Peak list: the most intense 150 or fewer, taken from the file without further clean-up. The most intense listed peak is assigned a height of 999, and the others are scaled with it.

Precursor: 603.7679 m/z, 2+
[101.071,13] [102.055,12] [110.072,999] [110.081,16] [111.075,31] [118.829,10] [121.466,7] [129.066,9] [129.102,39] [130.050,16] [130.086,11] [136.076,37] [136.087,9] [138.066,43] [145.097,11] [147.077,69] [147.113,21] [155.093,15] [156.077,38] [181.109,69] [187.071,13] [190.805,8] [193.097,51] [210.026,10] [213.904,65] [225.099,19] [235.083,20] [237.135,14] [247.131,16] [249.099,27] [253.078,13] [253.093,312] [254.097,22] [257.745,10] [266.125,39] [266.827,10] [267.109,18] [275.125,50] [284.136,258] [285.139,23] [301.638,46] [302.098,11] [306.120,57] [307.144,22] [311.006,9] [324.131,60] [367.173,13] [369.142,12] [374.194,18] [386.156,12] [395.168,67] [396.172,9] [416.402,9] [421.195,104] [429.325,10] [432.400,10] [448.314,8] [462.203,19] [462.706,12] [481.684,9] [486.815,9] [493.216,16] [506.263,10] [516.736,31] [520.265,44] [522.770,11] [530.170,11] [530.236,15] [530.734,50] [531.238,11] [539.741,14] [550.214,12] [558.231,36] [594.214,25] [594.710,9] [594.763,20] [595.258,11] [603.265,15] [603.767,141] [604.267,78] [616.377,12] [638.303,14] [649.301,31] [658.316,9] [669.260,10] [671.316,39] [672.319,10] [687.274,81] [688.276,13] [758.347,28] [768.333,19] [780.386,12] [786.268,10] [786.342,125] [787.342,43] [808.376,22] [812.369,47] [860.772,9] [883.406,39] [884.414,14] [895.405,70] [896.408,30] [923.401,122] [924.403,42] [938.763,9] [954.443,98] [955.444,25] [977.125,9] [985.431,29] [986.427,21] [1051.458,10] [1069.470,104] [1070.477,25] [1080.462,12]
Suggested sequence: HDAAYEVHHQ (0.99)
Elemental formula: C52H71N17O17; Monoisotopic mass: 1205.5214 Da; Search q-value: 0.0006; Peptide ends: one end was not made by the enzyme
Matched peaks: y1 (147.077), y2 (284.136), y3 (421.195), y4 (520.265), y5 (649.301), y6 (812.369), y7 (883.406), y8 (954.443), y9 (1069.470), b2 (253.093), b3 (324.131), b4 (395.168), b5 (558.231), b6 (687.274), b7 (786.342), b8 (923.401), b8^2+ (462.203), b9^2+ (530.734), y1-H2O (129.066), y1-NH3 (130.050), y2-H2O (266.125), y2-NH3 (267.109), y9-H2O (1051.458), b2-H2O (235.083), b3-H2O (306.120), b6-H2O (669.260), b7-H2O (768.333), a2 (225.099), a4 (367.173), a5 (530.236), a7 (758.347), a8 (895.405), parent-H2O^2+ (594.763), parent^2+ (603.767), int DA (187.071), int VH (237.135), int HH-CO (247.131), int HH (275.125), int VHH (374.194), imm Q (101.071), imm E (102.055), imm H (110.072), imm Y (136.076), imm H 13C (111.075), b2 13C (254.097), y2 13C (285.139), b4 13C (396.172), b8^2+ 13C (462.706), b9^2+ 13C (531.238), parent^2+ 13C (604.267), b6 13C (688.276), b7 13C (787.342), y7 13C (884.414), a8 13C (896.408), b8 13C (924.403), y8 13C (955.444), y9 13C (1070.477)

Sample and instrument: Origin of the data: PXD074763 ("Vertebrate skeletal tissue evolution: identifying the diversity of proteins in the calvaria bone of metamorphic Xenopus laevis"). The sample under study is from Xenopus laevis. Stage NF60 calvaria cleaned with collagenase/trypsin and dried, chondroitinase-treated, then extracted sequentially with 4 M guanidine (E1) and 0.5 M EDTA (E2). SP3 cleanup and trypsin digestion, reversed-phase nanoLC on UltiMate 3000 with Q Exactive HF-X, HCD. The sample: material: calvaria bone (frontoparietal); time: stage NF60 (metamorphic tadpole). Proteolytic enzyme: trypsin. Setup: Q Exactive HF-X, HCD.